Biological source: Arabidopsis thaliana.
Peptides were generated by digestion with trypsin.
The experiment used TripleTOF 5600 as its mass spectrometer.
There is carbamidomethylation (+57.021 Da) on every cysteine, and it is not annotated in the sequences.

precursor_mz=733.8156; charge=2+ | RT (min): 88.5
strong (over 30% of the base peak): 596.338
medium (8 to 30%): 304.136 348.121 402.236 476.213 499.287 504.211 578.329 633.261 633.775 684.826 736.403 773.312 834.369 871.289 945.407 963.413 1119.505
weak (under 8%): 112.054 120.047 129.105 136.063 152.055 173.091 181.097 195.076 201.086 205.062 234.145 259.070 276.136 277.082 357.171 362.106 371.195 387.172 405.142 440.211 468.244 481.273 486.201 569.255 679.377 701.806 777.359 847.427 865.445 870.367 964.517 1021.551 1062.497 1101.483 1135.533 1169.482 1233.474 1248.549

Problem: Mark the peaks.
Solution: y2 at 234.145, y4 at 402.236, y5 at 499.287, y6 at 596.338, y7 at 777.359, y8 at 834.369, y9 at 963.413, y10 at 1062.497, y11 at 1119.505, y12²⁺ at 633.775, b2 at 201.086, b3 at 348.121, b4 at 405.142, b5 at 504.211, b6 at 633.261, b8 at 871.289, b12 at 1233.474, y5-H2O at 481.273, y6-H2O at 578.329, y7-H3PO4 at 679.377, y8-H3PO4 at 736.403, y9-H3PO4 at 865.445, y9-H2O at 945.407, y10-H3PO4 at 964.517, y11-H2O at 1101.483, y12-H2O at 1248.549, b5-CH4SO at 440.211, b5-H2O at 486.201, b6-CH4SO at 569.255, b8-H3PO4 at 773.312, b9-H3PO4 at 870.367, b12-CH4SO at 1169.482, a2 at 173.091, a5 at 476.213, precursor-H3PO4²⁺ at 684.826, M[+15.9949]G internal at 205.062, EM[+15.9949] internal at 277.082

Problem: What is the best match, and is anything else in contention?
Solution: AEM[+15.9949]GVEGT[+79.9663]PPPASK
Certainty: confident, 99%

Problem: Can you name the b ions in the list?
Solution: b2, b3, b4, b5, b6, b8 and b12.

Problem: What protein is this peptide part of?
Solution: Heat shock factor-binding protein (HSBP, Q8GW48), residues 61 to 74; number of other genes with the same peptide: 3.